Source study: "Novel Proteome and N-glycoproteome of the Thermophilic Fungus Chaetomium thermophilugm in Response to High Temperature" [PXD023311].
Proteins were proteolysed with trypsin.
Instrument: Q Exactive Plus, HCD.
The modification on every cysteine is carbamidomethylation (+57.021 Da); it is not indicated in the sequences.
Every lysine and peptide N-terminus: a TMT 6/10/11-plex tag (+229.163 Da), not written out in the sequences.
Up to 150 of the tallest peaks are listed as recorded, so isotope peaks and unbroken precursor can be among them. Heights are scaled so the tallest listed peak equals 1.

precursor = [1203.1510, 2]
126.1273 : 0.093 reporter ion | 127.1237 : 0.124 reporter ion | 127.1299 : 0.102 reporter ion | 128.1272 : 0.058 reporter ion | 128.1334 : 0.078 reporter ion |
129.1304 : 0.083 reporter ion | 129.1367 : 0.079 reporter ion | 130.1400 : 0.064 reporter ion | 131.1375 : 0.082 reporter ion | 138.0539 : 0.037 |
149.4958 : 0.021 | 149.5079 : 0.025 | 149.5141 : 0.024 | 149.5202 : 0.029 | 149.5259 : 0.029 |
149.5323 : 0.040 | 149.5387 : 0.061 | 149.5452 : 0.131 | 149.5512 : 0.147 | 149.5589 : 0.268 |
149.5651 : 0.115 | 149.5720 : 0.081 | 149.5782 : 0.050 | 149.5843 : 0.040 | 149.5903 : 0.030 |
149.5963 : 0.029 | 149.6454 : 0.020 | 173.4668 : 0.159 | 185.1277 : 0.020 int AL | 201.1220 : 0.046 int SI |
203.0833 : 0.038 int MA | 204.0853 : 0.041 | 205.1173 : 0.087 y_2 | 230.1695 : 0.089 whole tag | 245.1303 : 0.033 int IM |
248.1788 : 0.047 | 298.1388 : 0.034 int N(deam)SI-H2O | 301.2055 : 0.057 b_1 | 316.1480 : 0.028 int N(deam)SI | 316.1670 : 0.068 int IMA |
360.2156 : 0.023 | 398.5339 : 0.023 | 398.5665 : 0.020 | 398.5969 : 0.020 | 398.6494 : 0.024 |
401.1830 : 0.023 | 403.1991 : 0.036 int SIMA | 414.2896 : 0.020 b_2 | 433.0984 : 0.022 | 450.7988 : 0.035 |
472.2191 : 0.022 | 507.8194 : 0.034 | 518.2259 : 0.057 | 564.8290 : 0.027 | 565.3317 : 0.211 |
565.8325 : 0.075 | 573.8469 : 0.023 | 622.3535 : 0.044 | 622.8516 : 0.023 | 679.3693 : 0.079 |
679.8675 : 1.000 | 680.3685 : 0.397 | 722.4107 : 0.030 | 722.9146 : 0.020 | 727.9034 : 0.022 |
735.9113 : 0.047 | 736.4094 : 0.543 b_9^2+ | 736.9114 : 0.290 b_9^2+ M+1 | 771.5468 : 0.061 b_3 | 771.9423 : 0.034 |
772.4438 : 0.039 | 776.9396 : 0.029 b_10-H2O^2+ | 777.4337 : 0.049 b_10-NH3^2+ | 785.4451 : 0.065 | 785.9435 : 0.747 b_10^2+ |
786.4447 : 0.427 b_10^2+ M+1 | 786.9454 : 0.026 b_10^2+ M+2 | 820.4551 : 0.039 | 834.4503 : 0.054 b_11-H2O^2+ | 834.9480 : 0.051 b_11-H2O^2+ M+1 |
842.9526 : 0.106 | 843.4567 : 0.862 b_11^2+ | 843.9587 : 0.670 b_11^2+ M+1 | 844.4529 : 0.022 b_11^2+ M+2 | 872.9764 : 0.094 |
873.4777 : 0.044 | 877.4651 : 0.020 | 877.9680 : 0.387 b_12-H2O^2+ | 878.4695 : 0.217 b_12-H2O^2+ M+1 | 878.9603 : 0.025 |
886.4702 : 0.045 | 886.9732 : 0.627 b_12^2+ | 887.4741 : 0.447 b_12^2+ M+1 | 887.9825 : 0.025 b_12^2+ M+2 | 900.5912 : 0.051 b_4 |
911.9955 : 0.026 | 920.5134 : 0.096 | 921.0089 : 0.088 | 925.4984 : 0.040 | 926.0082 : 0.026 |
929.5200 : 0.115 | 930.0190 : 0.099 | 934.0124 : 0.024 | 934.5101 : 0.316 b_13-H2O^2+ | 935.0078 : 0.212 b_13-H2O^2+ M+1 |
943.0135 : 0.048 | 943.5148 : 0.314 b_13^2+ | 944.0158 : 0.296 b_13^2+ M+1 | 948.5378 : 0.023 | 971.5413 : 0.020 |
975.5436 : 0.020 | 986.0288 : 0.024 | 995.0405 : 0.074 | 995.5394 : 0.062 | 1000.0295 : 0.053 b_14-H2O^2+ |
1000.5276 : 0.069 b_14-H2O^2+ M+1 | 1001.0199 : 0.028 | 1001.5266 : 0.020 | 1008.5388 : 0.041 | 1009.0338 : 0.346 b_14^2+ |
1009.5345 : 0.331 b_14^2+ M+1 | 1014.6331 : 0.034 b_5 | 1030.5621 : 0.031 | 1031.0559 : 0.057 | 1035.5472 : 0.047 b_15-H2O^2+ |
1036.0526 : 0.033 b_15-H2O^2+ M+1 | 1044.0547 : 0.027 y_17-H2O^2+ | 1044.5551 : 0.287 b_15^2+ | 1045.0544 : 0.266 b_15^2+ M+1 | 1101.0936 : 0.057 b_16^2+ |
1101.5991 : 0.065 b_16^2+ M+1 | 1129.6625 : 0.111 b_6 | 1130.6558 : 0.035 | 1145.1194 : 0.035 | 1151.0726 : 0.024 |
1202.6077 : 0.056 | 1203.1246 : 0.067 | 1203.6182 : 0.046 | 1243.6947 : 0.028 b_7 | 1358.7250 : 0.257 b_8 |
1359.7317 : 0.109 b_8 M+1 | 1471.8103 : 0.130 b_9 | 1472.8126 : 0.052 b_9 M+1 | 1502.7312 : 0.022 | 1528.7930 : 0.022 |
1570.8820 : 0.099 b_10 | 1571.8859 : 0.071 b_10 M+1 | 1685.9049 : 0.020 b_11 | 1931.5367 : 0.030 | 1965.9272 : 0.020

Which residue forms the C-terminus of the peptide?
It is valine (V).

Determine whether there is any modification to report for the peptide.
Yes: deamidation on N11.

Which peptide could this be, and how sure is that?
ALKENDNDIVN(deam)SIMALSV
Confidence: very high